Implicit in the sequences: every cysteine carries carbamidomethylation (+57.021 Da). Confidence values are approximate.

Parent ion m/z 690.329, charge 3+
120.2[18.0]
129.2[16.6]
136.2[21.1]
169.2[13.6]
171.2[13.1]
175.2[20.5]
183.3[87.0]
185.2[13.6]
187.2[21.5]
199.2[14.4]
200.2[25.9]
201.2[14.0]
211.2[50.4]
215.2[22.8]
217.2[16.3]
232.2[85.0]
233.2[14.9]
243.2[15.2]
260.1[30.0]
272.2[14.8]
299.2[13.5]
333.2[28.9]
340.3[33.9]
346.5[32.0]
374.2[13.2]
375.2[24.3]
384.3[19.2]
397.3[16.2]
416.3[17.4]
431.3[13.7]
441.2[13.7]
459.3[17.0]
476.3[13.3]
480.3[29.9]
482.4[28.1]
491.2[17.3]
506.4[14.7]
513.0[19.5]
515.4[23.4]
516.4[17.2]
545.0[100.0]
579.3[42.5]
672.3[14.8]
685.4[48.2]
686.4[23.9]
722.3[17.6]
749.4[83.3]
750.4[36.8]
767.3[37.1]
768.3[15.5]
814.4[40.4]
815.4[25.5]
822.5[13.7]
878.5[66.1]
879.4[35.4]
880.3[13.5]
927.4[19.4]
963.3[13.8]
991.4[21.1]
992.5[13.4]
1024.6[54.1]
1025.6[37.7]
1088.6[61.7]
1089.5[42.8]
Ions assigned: y1 +R at 175.2, y3 +GT at 333.2, y4 +M(+15.99) at 480.3, y5 +V at 579.3, y7 +GL at 749.4, y8 +E at 878.5, y9 +L at 991.4, y10 +P at 1088.6, y10^2 at 545.0, b2 +CV at 260.1, b4 +DT at 476.3, b7 +SM(+15.99)G at 767.3, b9^2 +LT at 491.2, b9-H2O^2 at 482.4, a2 at 232.2, b3 or y7^2 at 375.2, y7 13C at 750.4, b7 13C at 768.3, y8 13C at 879.4, y9 13C at 992.5, y10 13C at 1089.5
Rank 1: CVDTSM(+15.99)GLTPLEGLVM(+15.99)GTR
Est. probability: 0.99
PTMs: oxidation on M6 and oxidation on M16 | Molecular formula: C84H145N23O31S3 | Calculated mass: 2067.9639 Da | Matched intensity: 46% | Bond coverage: 11 of 18 | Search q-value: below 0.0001 | Observed mass: 2067.965 Da

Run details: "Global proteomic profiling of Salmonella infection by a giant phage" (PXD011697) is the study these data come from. The sample was obtained from Salmonella phage SPN3US. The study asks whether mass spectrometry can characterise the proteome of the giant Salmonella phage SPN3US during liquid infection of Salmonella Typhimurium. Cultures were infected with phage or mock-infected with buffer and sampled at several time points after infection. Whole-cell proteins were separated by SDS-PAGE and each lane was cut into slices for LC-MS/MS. Experimental condition: material: cells; medium: M9CA medium with glucose. Protease for the digest: trypsin. The peptides were measured on Orbitrap Fusion Lumos. Low-resolution MS/MS; allow 0.5 m/z on fragment masses.